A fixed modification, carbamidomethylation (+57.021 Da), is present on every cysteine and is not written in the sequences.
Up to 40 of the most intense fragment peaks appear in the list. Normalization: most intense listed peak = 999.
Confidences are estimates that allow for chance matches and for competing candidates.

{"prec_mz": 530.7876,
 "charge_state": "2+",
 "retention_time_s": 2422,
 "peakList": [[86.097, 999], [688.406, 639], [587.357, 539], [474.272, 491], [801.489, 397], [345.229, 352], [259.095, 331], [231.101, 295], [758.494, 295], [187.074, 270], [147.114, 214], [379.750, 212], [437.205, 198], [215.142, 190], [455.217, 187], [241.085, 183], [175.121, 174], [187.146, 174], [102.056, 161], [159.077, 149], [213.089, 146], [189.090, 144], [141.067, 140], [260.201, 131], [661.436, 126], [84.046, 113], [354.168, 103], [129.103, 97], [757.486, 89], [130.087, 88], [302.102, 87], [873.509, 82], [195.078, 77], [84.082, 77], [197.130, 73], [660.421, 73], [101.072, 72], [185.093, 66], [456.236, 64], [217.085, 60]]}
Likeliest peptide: SEQLDDILK - doubtful, 30%; or other - leaning, 70%
Neutral mass: 1059.561 Da
Interpreted peaks: 84.046 (imm(E-H2O)); 84.082 (imm(K-NH3)); 86.097 (imm(L/I)); 101.072 (imm(Q)); 102.056 (imm(E)); 129.103 (y1-H2O); 130.087 (y1-NH3); 147.114 (y1); 189.090 (a2); 217.085 (b2); 260.201 (y2)

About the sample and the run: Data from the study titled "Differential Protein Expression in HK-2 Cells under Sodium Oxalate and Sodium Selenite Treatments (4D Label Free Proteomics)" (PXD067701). Species sampled: Homo sapiens. The peptides result from digestion with trypsin. Instrument and fragmentation method: Q Exactive, HCD.